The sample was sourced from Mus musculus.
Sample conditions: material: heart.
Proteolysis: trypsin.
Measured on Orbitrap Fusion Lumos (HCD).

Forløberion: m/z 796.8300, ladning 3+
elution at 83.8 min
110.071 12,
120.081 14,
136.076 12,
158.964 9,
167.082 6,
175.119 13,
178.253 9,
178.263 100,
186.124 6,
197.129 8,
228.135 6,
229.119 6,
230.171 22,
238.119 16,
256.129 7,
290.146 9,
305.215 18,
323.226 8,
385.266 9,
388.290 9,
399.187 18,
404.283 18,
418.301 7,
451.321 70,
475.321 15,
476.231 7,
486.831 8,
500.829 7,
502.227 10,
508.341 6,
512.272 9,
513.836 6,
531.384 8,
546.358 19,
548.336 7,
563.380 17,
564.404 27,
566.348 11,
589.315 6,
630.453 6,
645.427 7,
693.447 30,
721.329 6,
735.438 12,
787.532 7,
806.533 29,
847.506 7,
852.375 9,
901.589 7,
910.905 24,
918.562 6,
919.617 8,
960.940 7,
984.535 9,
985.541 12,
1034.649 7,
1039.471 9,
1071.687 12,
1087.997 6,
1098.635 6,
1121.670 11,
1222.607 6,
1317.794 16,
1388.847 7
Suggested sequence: VAAK(+304.21)LNVAPVSDIIEIK(+304.21)
Chance of being right: 0.99
Precursor error: +1.4 ppm
Share of listed intensity explained: 36%
Bond coverage: 11 of 16
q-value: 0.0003
Protein match: Electron transfer flavoprotein subunit alpha, mitochondrial (Etfa, Q99LC5)
Organism: Mus musculus
Measured neutral mass: 2387.468 Da
Residues the ladder does not order: V1-L5, P9-V10
Identified fragments:
451.321 → y1
693.447 → y3
806.533 → y4
564.404 → y2
399.187 → internal PVSD
305.215 → tag ion
1317.794 → y9
1071.687 → b8
735.438 → b12 2+
1121.670 → y7
512.272 → internal PVSDI
385.266 → b5-H2O 2+
919.617 → y5
1034.649 → y6
787.532 → b5
500.829 → b7 2+
1388.847 → y10
901.589 → b6